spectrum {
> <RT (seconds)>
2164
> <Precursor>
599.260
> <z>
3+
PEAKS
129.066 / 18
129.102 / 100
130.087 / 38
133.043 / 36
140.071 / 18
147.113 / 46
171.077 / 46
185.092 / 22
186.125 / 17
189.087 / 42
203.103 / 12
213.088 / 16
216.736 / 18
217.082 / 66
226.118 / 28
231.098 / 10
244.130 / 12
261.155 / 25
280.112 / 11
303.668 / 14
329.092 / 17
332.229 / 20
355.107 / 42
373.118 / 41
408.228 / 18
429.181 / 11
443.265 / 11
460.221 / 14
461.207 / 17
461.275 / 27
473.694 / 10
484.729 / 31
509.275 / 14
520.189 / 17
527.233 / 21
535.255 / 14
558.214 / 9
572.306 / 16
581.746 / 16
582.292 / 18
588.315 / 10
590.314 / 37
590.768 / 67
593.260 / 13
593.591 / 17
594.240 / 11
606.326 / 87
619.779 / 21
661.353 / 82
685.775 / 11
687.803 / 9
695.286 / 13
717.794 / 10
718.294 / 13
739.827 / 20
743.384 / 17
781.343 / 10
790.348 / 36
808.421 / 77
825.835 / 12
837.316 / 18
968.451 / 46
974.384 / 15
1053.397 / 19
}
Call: TDTSH(+15.99)HDQDHPTFNK
Match probability: 70%
Precursor neutral mass: 1794.758 Da
Peak annotations:
- y1-H2O, 129.102
- y1-NH3, 130.087
- y1, 147.113
- a2, 189.087
- b2, 217.082
- y2-NH3, 244.130
- y2, 261.155
- y5++, 303.668
- y3, 408.228
- int. PTFN, 460.221
- y8-H2O++, 484.729
- y4, 509.275
- y13+++, 527.233
- b5, 558.214
- y5-H2O, 588.315
- precursor-H2O+++, 593.260
- precursor-NH3+++, 593.591
- y5, 606.326
- y10++, 619.779
- b12-H2O++, 685.775
- y11-NH3++, 687.803
- b6, 695.286
- y12++, 739.827
- y6, 743.384
- y13-H2O++, 781.343
- y13++, 790.348
- y8-H2O, 968.451
- b9, 1053.397

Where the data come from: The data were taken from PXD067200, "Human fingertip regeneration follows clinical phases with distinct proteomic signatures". Species: Homo sapiens. Sample details: material: wound fluid; clinical group: fingertip amputation wound; treatment: silicone finger cap. Enzymatic digestion was performed using trypsin. Mass spectrometer used: Q Exactive HF.